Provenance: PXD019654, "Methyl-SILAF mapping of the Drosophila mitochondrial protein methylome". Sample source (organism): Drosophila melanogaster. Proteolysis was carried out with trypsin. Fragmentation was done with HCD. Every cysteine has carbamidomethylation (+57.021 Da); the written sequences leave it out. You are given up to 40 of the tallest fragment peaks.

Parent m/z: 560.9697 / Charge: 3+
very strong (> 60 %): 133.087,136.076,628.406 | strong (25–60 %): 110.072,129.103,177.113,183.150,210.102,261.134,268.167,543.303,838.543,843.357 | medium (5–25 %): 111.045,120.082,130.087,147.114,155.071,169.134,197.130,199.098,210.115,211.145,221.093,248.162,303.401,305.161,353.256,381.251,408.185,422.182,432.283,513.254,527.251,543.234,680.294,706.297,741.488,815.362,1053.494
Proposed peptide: YGAHNYHPLPVALTK
Confidence in the match: 0.99
Modifications: none
Calculated mass: 1679.8784 Da
Mass error: +5.3 ppm
Intensity explained: 66%
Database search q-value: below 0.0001
Species: Drosophila melanogaster
Precursor neutral mass: 1679.887 Da
Order taken from the database: Y1-G2, A3-N5, P10-V11, A12-L13
Fragment annotation:
m/z 147.114: y1
m/z 248.162: y2
m/z 432.283: y4
m/z 628.406: y6
m/z 741.488: y7
m/z 838.543: y8
m/z 221.093: b2
m/z 543.234: b5
m/z 706.297: b6
m/z 843.357: b7
m/z 422.182: b7²⁺
m/z 1053.494: b9
m/z 527.251: b9²⁺
m/z 129.103: y1-H2O
m/z 130.087: y1-NH3
m/z 815.362: a7
m/z 169.134: internal PV-CO
m/z 183.150: internal PL-CO
m/z 197.130: internal PV
m/z 211.145: internal PL
m/z 268.167: internal PVA
m/z 381.251: internal LPVA
m/z 110.072: Imm-H
m/z 136.076: Imm-Y